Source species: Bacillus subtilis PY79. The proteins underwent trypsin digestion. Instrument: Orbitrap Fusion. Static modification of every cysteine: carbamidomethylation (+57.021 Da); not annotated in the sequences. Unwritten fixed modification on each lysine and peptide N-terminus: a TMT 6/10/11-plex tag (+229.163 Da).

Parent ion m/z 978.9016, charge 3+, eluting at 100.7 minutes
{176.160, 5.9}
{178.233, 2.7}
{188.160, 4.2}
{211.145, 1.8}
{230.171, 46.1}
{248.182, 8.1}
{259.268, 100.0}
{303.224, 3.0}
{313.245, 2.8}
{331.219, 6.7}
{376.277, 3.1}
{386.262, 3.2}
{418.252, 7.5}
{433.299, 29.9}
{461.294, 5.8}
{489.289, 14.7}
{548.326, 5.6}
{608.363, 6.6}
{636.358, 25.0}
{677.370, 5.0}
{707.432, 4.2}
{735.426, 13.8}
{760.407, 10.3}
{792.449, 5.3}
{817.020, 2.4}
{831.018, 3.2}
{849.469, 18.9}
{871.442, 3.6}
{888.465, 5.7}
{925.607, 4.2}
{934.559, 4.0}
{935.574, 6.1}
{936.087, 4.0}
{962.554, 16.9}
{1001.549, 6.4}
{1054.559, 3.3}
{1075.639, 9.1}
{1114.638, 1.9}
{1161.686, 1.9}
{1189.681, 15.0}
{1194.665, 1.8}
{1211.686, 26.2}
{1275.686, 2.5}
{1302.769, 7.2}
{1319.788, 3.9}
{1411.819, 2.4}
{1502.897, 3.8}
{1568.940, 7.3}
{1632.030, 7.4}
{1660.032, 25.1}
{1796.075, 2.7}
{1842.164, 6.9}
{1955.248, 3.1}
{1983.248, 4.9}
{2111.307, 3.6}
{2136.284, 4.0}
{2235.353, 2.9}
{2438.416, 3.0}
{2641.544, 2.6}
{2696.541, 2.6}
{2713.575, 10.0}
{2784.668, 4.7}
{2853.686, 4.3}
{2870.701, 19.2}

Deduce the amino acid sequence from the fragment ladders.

For precursor m/z 978.9016 and charge 3+: neutral mass 2933.683 Da.

Series: y; read from: C-terminus; start: water plus a proton (19.018):
y1 376.277: +357.259 = K(+229.16)
y2 433.299: +57.022 = G
y3 548.326: +115.027 = D
y4 677.370: +129.044 = E
y? 1275.686: +598.316 = a stretch that the mass alone does not identify
Taking the last y ion from MH+ leaves 1659.00 = a stretch that the mass alone does not identify

For the b series, read from the N-terminus and start from a proton (1.007):
b1 331.219: +330.212 = T with the terminal +229.16
b2 418.252: +87.033 = S
b3 489.289: +71.037 = A
b4 636.358: +147.069 = F
b5 735.426: +99.068 = V
b6 792.449: +57.023 = G
b7 849.469: +57.020 = G
b8 962.554: +113.085 = L/I
b9 1075.639: +113.085 = L/I
b10 1189.681: +114.042 = N
b11 1302.769: +113.088 = L/I
b12 1660.032: +357.263 = K(+229.16)
b? 1983.248: +323.216 = a stretch that the mass alone does not identify
b? 2111.307: +128.059 = Q

Given the precursor mass, the b ion at 2111.307 and the y ion at 677.370 break bonds that are 147.02 apart: M(+15.99)

The steps fix TSAFVGGLLNLK[gap 323.216]QM(+15.99)EDGK, where a mass stands for residues that they leave open. I and L are not distinguished.

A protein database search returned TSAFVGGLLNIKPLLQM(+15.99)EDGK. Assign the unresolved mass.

323.216: PLL, 323.221 by calculation
Calculated mass 2933.687 Da; observed 2933.683 Da.

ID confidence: 99%
Peak identities: 376.28: y1+ +K | 433.30: y2+ +G | 548.33: y3+ +D | 677.37: y4+ +E | 1275.69: y9+ | 331.22: b1+ +T | 418.25: b2+ +S | 489.29: b3+ +A | 636.36: b4+ +F | 735.43: b5+ +V | 792.45: b6+ +G | 849.47: b7+ +G | 962.55: b8+ +L | 1075.64: b9+ +L | 1189.68: b10+ +N | 1302.77: b11+ +I | 1660.03: b12+ +K | 1983.25: b15+ +PLL | 2111.31: b16+ +Q | 760.41: y5-CH4SO+ | 888.47: y6-CH4SO+ | 1001.55: y7-CH4SO+ | 1114.64: y8-CH4SO+ | 1211.69: y9-CH4SO+ | 1568.94: y10-CH4SO+ | 1796.08: y12-CH4SO+ | 2136.28: y16-CH4SO+ | 2235.35: y17-CH4SO+ | 2438.42: b19-CH4SO+ | 303.22: a1+ | 461.29: a3+ | 608.36: a4+ | 707.43: a5+ | 934.56: a8+ | 1161.69: a10+ | 1632.03: a12+ | 1955.25: a15+ | 230.17: tag ion